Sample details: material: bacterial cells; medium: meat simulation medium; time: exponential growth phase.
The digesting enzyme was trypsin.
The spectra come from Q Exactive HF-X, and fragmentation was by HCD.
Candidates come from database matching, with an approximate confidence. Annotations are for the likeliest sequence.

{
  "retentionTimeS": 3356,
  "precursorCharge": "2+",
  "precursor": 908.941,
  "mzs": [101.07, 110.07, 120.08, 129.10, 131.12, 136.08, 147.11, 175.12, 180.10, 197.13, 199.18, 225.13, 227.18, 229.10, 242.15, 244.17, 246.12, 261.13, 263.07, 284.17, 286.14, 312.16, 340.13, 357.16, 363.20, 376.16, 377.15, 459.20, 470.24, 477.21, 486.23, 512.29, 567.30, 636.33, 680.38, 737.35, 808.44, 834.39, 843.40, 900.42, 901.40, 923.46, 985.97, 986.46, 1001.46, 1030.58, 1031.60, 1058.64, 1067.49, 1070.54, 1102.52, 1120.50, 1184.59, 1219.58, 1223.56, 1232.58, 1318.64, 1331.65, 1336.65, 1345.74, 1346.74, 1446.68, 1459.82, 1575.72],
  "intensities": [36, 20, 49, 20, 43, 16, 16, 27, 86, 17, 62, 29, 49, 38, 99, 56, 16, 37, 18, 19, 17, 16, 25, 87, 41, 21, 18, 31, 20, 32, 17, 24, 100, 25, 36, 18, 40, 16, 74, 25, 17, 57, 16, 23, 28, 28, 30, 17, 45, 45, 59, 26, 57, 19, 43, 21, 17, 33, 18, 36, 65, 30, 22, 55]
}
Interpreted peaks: y1 (175.12), y3 (363.20), y5 (567.30), y6 (680.38), y7 (808.44), y8 (923.46), y9 (1070.54), y10 (1184.59), y11 (1331.65), y12 (1446.68), y13 (1575.72), b2 (242.15), b4 (486.23), y14-H2O++ (843.40), b2-NH3 (225.13), b10-H2O (1232.58), internal-DFN (377.15), imm. Q (101.07), imm. F (120.08)
Sequences that fit:
1. IQEDFNFDQIGFSTR (99%)
Explained intensity: 39%